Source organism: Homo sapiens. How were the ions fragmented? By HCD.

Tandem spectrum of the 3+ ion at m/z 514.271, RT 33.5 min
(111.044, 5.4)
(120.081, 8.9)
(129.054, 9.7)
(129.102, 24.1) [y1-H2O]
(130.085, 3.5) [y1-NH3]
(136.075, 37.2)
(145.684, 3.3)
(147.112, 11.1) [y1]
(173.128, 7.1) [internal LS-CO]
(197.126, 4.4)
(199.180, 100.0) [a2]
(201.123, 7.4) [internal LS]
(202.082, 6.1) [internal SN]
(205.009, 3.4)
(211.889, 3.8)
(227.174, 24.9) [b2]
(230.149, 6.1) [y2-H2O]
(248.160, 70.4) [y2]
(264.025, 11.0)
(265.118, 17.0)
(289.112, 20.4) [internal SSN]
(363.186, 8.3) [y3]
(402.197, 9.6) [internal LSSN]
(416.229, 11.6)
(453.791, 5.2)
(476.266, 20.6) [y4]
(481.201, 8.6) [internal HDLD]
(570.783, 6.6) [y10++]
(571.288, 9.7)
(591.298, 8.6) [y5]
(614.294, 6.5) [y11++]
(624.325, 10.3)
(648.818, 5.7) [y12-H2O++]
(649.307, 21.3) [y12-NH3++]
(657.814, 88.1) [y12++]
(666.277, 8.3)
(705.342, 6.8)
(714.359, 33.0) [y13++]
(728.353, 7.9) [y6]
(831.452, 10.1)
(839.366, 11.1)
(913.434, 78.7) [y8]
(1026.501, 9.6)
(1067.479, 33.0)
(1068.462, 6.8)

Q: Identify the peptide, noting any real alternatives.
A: ILSSNIGQHDLDTK
How sure: high, 99%

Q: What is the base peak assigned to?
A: The peak at m/z 199.180 comes from a2, that is, the first 2 residues (IL), charge 1+, minus CO.

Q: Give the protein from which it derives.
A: Translation initiation factor IF-3, mitochondrial (MTIF3, Q9H2K0), residues 162 to 175.